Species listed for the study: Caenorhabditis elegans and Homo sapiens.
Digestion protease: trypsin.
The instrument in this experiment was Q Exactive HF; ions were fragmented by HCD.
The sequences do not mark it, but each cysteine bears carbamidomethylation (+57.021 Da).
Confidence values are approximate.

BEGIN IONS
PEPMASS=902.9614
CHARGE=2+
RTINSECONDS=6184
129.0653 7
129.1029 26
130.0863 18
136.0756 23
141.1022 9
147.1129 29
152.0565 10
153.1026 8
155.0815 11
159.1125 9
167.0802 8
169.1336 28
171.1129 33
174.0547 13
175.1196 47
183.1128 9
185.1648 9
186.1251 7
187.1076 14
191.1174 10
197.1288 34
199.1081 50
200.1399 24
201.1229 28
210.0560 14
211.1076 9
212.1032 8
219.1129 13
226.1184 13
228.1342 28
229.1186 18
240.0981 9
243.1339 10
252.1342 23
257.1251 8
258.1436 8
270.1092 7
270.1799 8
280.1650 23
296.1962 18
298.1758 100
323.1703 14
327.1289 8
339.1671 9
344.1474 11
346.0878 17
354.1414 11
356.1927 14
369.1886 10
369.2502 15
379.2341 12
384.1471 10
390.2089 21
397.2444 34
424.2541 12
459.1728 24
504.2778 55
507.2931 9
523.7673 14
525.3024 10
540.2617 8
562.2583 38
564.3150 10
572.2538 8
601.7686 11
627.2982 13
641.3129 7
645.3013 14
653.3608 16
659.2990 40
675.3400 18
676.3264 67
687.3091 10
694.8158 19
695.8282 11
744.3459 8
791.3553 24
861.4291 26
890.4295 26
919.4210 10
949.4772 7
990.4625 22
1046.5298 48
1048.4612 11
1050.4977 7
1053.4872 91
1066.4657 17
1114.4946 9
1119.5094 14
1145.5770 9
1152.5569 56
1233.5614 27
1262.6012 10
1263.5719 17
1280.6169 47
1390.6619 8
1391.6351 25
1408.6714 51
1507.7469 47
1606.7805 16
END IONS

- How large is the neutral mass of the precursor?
  Subtract 1.00728 from the m/z and multiply the result by 2: 1803.908 Da.

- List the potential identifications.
  TPVVQQVYVDGDSLER
Assignment confidence: 99%

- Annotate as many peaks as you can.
  298.1758 b3
1053.4872 y9
676.3264 y6
1152.5569 y10
504.2778 y4
1408.6714 y12
199.1081 b2
1507.7469 y13
1280.6169 y11
175.1196 y1
659.2990 y6-NH3
397.2444 b4
197.1288 internal-PV
171.1129 a2
201.1229 internal-SL
169.1336 internal-PV-CO
228.1342 internal-VQ
890.4295 y8
1391.6351 y12-NH3
791.3553 y7
200.1399 internal-VQ-CO
136.0756 Imm-Y
280.1650 b3-H2O
296.1962 internal-PVV
1263.5719 y11-NH3
653.3608 b6
369.2502 a4
356.1927 internal-VQQ
424.2541 internal-PVVQ
379.2341 b4-H2O
695.8282 y12-H2O(2+)
243.1339 internal-LE
525.3024 b5
1262.6012 y11-H2O
507.2931 b5-H2O
183.1128 internal-SL-H2O
257.1251 internal-QQ
1390.6619 y12-H2O
270.1799 a3